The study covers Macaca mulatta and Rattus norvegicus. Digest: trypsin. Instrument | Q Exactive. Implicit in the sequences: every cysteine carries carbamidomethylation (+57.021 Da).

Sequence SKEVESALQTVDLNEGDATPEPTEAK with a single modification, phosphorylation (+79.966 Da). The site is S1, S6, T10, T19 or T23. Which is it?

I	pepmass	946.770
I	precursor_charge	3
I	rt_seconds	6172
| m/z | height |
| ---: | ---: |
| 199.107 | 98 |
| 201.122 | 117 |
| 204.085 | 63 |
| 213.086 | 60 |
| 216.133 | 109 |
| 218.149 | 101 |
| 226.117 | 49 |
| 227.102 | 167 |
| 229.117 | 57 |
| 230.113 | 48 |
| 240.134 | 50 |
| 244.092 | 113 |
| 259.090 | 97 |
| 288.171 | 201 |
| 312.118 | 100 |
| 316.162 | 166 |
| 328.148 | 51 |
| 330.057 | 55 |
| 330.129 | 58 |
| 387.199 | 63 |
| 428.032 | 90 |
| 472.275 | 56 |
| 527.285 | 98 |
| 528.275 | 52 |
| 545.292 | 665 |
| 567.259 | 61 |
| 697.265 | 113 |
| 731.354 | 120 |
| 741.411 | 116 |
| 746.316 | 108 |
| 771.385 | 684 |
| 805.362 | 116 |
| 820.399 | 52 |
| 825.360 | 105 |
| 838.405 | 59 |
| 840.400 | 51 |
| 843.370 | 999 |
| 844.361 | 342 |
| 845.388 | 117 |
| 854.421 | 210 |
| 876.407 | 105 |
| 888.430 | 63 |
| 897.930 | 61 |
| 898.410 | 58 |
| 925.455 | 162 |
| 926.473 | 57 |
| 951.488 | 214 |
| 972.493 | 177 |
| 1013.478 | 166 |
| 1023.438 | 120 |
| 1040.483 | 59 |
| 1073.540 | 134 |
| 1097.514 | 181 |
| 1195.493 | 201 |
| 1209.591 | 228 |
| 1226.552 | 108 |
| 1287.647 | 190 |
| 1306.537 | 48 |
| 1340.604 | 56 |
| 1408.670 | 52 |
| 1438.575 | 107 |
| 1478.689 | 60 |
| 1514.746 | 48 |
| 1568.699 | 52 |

T19 accounts for y5 at 545.292 and y7 at 771.385, which T23 cannot do. Putting the modification on T19 matches b10 at 1073.540, y11 at 1195.493 and b12 at 1287.647; putting it on T10 does not. A modification at T19 accounts for b9 at 972.493, y11 at 1195.493 and b12 at 1287.647, whereas one at S6 does not. site: T19 | peptide: SKEVESALQTVDLNEGDAT(+79.97)PEPTEAK.

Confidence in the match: almost certain, 99%
Identified fragments: {"199.107": "b2-NH3", "201.122": "y2-NH3", "216.133": "b2", "218.149": "y2", "227.102": "int. PE", "229.117": "int. EV", "230.113": "int. QT", "244.092": "int. NE", "328.148": "b3-NH3", "527.285": "y5-H2O", "545.292": "y5", "731.354": "b7", "771.385": "y7", "854.421": "y8-H3PO4", "925.455": "y9-H3PO4", "972.493": "b9", "1023.438": "y9", "1040.483": "y10-H3PO4", "1073.540": "b10", "1097.514": "y11-H3PO4", "1195.493": "y11", "1226.552": "y12-H3PO4", "1287.647": "b12", "1306.537": "y12-H2O", "1340.604": "y13-H3PO4", "1438.575": "y13", "1514.746": "b14", "1568.699": "y15-H3PO4"}